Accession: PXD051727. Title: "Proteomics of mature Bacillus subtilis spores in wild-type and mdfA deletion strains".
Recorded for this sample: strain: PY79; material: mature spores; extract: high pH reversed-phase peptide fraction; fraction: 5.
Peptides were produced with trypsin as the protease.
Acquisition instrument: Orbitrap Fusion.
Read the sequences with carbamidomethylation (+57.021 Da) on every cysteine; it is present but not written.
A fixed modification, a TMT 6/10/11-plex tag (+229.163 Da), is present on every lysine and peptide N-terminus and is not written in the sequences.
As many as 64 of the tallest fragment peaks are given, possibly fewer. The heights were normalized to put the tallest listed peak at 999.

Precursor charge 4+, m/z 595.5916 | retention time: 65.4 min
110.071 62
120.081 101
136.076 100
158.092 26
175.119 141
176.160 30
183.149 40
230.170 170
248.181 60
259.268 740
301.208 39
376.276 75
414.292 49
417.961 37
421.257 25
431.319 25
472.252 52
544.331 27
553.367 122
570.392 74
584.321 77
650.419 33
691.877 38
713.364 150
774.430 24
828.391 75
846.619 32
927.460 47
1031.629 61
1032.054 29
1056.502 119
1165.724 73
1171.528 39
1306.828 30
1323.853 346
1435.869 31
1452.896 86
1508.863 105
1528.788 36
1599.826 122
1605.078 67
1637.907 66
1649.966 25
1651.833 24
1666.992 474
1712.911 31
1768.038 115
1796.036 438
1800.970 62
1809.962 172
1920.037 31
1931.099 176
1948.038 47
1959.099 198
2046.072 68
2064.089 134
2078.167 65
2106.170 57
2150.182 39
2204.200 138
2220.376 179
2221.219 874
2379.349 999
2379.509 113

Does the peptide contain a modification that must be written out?
Nope.

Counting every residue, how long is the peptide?
16 residues.

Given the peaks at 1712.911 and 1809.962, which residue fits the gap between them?
The interval measures 97.051 and matches proline (P), residue mass 97.053.

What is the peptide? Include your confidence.
ALRPIAKDEVDEYFVR - 0.99

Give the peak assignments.
immonium F = 120.081, immonium Y = 136.076, y1-NH3 = 158.092, y1 = 175.119, intact tag = 230.170, b1 = 301.208, b2 = 414.292, y3 = 421.257, internal-AKD = 544.331, b3-NH3 = 553.367, b3 = 570.392, y4 = 584.321, b4-NH3 = 650.419, y5 = 713.364, y6 = 828.391, y7 = 927.460, y8 = 1056.502, y9 = 1171.528, b8-NH3 = 1306.828, b8 = 1323.853, b9-NH3 = 1435.869, b9 = 1452.896, y10 = 1528.788, y11 = 1599.826, b11-NH3 = 1649.966, b11 = 1666.992, y12 = 1712.911, a12 = 1768.038, b12 = 1796.036, y13 = 1809.962, a13 = 1931.099, y14-H2O = 1948.038, b13 = 1959.099, a14 = 2078.167, b14 = 2106.170, prec = 2379.349

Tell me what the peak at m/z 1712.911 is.
The signal at m/z 1712.911 is annotated y12: the last 12 residues (IAKDEVDEYFVR), charge 1+.